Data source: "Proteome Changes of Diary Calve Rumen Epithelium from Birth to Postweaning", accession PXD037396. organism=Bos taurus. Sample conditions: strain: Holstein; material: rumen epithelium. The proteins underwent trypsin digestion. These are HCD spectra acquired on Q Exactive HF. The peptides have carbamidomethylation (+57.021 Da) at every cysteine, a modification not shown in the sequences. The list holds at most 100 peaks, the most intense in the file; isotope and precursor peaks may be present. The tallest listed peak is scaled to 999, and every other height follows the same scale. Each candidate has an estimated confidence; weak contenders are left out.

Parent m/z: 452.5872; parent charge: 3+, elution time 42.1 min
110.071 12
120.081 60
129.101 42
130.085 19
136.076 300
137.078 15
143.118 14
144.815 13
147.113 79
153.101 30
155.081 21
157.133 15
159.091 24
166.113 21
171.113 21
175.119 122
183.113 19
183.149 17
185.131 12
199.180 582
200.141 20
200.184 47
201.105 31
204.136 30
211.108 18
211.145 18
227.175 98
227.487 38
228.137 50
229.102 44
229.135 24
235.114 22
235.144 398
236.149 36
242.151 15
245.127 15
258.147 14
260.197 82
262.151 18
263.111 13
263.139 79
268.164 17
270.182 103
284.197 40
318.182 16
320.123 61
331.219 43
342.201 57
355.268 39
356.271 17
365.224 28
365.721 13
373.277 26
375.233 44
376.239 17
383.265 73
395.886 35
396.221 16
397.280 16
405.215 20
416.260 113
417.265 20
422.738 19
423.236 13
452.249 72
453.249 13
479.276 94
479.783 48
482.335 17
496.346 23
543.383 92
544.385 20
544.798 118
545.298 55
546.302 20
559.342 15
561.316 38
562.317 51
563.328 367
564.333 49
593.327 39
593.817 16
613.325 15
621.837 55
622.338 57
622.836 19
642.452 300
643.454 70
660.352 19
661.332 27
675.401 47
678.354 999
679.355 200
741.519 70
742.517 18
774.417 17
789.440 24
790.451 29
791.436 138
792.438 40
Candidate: LGPMLDVLADRR
Match confidence: 90%
Formula: C58H102N18O17S
Calculated monoisotopic mass: 1354.7391 Da
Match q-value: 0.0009
Protein: Mannosyl-oligosaccharide glucosidase (MOGS, A0A3Q1M9D9)
Protein positions: 711-722
Taxon: Bos taurus
Residues whose order the peaks leave open: V7-D10
Peak identities: a2 = 143.118 | b2-18 = 153.101 | y2^2 = 166.113 | b2 = 171.113 | y1 = 175.119 | b3 = 268.164 | y2 = 331.219 | y6^2 = 365.224 | y10^3 = 395.886 | y10^3+i = 396.221 | y7^2 = 422.738 | y7^2+i = 423.236 | y8^2 = 479.276 | y8^2+i = 479.783 | y9^2 = 544.798 | y9^2+i = 545.298 | y10^2 = 593.327 | y11-17^2 = 613.325 | y11^2 = 621.837 | y11^2+i = 622.338 | y11^2+2i = 622.836
Probable second peptide in the scan: ILDFGLAR, charge 2, m/z 452.77; its peaks: b2 = 227.175 | b3 = 342.201 | y4 = 416.260 | y5 = 563.328 | y6 = 678.354 | y7 = 791.436